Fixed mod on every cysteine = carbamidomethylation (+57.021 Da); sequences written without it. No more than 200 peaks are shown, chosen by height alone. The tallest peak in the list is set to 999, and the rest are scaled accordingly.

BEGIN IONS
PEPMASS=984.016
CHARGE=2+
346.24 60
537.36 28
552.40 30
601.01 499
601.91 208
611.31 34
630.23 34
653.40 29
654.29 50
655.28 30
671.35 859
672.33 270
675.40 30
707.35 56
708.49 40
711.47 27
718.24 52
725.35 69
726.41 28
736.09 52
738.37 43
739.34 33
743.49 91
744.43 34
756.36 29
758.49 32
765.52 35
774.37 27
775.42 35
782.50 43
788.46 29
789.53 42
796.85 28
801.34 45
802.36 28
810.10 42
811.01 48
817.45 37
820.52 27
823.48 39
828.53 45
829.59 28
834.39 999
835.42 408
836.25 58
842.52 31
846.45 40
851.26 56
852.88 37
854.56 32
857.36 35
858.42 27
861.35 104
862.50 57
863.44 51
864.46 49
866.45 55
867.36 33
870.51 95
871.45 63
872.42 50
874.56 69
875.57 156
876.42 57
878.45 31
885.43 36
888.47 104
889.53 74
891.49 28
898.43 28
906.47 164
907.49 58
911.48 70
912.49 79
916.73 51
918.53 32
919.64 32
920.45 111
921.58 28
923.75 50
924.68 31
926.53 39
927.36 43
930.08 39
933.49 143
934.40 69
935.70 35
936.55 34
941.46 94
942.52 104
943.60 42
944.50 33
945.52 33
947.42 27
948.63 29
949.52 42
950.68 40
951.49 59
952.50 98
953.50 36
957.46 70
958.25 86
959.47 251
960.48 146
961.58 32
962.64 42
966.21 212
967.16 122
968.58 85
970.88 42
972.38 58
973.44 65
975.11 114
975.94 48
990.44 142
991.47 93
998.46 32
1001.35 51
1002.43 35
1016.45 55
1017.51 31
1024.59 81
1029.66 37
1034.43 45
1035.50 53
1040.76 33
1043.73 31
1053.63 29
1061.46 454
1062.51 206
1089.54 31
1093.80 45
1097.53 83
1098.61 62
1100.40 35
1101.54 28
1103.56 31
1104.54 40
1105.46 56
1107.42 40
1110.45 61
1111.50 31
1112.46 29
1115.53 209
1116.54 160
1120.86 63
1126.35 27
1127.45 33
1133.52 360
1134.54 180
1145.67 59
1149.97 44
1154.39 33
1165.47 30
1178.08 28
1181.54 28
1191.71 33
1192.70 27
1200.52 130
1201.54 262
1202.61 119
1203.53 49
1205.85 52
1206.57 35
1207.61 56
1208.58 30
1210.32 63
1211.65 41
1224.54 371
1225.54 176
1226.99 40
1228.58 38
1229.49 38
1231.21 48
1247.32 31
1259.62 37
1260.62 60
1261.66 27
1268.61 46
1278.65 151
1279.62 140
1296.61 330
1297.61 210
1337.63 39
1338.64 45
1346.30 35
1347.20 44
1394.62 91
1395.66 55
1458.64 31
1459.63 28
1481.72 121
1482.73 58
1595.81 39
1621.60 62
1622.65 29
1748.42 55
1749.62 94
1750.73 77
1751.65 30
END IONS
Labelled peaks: {"671.35": "y6", "834.39": "y7", "933.49": "y8", "990.44": "y9", "1061.46": "y10", "1224.54": "y11", "1337.63": "y12", "1394.62": "y13", "1481.72": "y14", "630.23": "b7", "743.49": "b8", "906.47": "b9", "1034.43": "b11", "1133.52": "b12", "1296.61": "b13", "654.29": "y6-NH3", "973.44": "y9-NH3", "1206.57": "y11-H2O", "725.35": "b8-H2O", "888.47": "b9-H2O", "959.47": "b10-H2O", "1016.45": "b11-H2O", "1115.53": "b12-H2O", "1278.65": "b13-H2O", "975.11": "p-H2O++", "672.33": "y6 isotope", "726.41": "b8-H2O isotope", "744.43": "b8 isotope", "835.42": "y7 isotope", "889.53": "b9-H2O isotope", "907.49": "b9 isotope", "934.40": "y8 isotope", "960.48": "b10-H2O isotope", "991.47": "y9 isotope", "1017.51": "b11-H2O isotope", "1062.51": "y10 isotope", "1116.54": "b12-H2O isotope", "1134.54": "b12 isotope", "1225.54": "y11 isotope", "1279.62": "b13-H2O isotope", "1297.61": "b13 isotope", "1395.66": "y13 isotope", "1482.73": "y14 isotope"}
Likeliest peptide: ASTILSGLYAGVYPLDNGR, 99%
Mods: none
Share of listed intensity explained: 48%
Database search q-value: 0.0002
Neutral mass: 1966.017 Da
Residues whose order the peaks leave open: A1-L5, P14-R19

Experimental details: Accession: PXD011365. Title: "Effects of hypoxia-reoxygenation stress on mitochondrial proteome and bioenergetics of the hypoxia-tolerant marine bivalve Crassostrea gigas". Sample source (organism): Magallana gigas. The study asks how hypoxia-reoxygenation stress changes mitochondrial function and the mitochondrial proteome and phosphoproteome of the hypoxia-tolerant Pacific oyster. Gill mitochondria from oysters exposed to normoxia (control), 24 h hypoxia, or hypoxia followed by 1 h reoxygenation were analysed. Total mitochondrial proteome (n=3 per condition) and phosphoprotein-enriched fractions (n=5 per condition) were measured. Sample conditions: material: gill mitochondria; extract: phosphoprotein-enriched mitochondrial proteins. The peptides result from digestion with trypsin. Low-resolution MS/MS; allow 0.5 m/z on fragment masses.